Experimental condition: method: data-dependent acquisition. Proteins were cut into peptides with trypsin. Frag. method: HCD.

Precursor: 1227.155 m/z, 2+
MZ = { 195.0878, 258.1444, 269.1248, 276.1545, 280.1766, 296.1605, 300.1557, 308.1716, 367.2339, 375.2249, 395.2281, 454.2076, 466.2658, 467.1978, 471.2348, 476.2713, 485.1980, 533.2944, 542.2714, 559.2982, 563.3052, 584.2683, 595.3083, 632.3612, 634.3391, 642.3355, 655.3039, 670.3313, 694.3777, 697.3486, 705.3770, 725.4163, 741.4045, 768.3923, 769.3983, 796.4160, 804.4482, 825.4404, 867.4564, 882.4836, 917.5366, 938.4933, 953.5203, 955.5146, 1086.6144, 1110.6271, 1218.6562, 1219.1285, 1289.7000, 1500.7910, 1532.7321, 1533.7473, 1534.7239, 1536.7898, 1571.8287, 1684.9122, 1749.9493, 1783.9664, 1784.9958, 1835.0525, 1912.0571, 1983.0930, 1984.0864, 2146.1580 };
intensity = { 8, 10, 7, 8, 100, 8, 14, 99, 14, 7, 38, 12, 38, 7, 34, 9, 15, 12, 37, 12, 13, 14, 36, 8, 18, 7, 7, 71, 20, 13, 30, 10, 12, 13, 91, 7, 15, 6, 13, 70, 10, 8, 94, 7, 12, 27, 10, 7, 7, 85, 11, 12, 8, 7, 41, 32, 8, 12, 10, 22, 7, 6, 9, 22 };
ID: [+57.0215]-HIYAQVIAPNGSEVLVAASTVEK (confidence 75%); alternatively H[+57.0215]IYAQVIAPNGSEVLVAASTVEK (confidence 10%)
Same sequence; the site is what is uncertain.
Peak labels (best match):
| m/z | ion |
|---|---|
| 195.0878 | b1+ |
| 258.1444 | y2-H2O+ |
| 269.1248 | internal-PNG |
| 276.1545 | y2+ |
| 280.1766 | a2+ |
| 308.1716 | b2+ |
| 375.2249 | y3+ |
| 471.2348 | b3+ |
| 476.2713 | y4+ |
| 485.1980 | internal-PNGSE |
| 542.2714 | b4+ |
| 563.3052 | y5+ |
| 584.2683 | internal-PNGSEV |
| 634.3391 | y6+ |
| 642.3355 | a5+ |
| 670.3313 | b5+ |
| 705.3770 | y7+ |
| 741.4045 | a6+ |
| 769.3983 | b6+ |
| 804.4482 | y8+ |
| 825.4404 | b15++ |
| 882.4836 | b7+ |
| 917.5366 | y9+ |
| 953.5203 | b8+ |
| 1218.6562 | precursor-NH3++ |
| 1289.7000 | y13+ |
| 1500.7910 | y15+ |
| 1536.7898 | b14+ |
| 1571.8287 | y16+ |
| 1684.9122 | y17+ |
| 1783.9664 | y18+ |
| 1912.0571 | y19+ |
| 1983.0930 | y20+ |
| 1984.0864 | y20+ 13C |
| 2146.1580 | y21+ |